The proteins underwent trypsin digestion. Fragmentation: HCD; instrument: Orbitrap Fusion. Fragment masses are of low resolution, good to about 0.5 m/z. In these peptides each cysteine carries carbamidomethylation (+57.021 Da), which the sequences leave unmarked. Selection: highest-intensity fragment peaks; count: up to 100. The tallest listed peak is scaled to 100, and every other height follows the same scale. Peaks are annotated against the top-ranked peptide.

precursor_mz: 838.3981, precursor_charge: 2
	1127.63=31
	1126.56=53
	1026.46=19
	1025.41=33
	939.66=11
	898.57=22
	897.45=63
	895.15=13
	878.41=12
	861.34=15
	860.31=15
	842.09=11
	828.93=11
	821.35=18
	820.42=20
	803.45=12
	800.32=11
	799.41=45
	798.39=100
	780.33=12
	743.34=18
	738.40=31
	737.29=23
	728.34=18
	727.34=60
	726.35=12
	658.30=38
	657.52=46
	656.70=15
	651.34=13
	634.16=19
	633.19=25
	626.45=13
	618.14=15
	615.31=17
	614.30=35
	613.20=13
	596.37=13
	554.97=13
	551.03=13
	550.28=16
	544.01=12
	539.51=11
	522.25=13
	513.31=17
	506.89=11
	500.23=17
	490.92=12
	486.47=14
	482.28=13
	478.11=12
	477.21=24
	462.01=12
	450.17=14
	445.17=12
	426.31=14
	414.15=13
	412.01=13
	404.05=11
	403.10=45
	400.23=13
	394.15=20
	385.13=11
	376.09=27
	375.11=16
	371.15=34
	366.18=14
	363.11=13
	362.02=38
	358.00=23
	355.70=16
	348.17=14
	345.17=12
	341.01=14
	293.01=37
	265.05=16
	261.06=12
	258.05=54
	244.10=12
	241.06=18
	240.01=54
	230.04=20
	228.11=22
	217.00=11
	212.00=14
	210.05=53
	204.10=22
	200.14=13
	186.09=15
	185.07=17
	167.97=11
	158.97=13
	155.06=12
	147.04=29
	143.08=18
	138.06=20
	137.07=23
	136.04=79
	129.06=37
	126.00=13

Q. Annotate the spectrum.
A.
imm Y	136.04
y1	155.06
a2	230.04
b2-H2O	240.01
b2	258.05
y3	371.15
b3-H2O	403.10
y4	500.23
y9++	513.31
a4	522.25
b4	550.28
y5	614.30
y5 13C	615.31
b5-H2O	633.19
b5	651.34
y6	727.34
y6 13C	728.34
y7-H2O	780.33
y7	798.39
y7 13C	799.41
b7-H2O	860.31
b7-NH3	861.34
b7	878.41
y8	897.45
y8 13C	898.57
y9	1025.41
y9 13C	1026.46
y10	1126.56
y10 13C	1127.63

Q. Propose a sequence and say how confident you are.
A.
* EQYETQVALNESEK(+8) (very strong, 99%)

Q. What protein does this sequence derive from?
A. Ubiquitin carboxyl-terminal hydrolase 6 (UBP6, P43593), residues 392 to 405.